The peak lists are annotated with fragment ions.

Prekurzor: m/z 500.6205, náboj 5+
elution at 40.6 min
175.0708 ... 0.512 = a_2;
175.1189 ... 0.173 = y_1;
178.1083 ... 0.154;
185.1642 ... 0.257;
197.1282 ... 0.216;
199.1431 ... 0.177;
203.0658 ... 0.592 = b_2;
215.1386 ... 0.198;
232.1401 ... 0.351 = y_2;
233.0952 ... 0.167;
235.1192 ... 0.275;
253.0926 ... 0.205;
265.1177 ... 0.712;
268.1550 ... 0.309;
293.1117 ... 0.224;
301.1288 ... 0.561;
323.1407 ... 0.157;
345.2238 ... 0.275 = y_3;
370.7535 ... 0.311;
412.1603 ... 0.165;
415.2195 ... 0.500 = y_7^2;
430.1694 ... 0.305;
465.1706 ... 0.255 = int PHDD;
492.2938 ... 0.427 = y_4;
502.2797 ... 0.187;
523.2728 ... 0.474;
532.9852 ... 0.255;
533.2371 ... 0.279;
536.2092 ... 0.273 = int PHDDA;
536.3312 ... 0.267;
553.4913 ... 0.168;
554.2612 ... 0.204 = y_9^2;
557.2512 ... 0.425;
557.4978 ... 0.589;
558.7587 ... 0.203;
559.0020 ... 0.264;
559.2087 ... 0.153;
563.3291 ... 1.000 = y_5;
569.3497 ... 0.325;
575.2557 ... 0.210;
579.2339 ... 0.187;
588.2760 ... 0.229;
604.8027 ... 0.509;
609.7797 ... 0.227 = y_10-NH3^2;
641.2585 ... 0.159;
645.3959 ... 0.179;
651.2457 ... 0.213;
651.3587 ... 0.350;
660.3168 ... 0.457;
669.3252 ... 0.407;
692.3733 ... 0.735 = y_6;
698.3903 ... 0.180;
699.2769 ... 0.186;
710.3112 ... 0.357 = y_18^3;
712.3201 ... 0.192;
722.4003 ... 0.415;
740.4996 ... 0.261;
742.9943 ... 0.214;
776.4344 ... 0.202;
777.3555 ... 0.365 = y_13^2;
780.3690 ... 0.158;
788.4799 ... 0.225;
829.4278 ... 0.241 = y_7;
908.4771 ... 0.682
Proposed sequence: SDAPHDDAHGNFQYDHEAFLGR - 0.99
Mods: none | Calculated monoisotopic mass: 2498.0636 Da | Intensity explained: 32% | Cleavages seen: 11 of 21 | Protein match: Reticulocalbin-3 (RCN3, Q96D15) | Position in protein: 41-62 | Taxon: Homo sapiens | Measured neutral mass: 2498.066 Da | Residues whose order the peaks leave open: S1-D2, A3-P4, H5-H9, G10-Q13, Y14-D15

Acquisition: Taxon: Homo sapiens. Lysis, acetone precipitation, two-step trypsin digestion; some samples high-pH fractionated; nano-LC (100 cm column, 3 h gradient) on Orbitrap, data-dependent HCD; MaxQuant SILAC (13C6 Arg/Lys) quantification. The sample: strain: HCA2-hTert; material: primary fibroblasts; genotype: ATG5 knockout; treatment: heavy SILAC labeling (13C6 Arg, 13C6 Lys); time: 4 days of labeling; medium: SILAC MEM with 15% dialyzed FBS; setting: confluent quiescent culture; fraction: 3. Peptide fragmentation: HCD.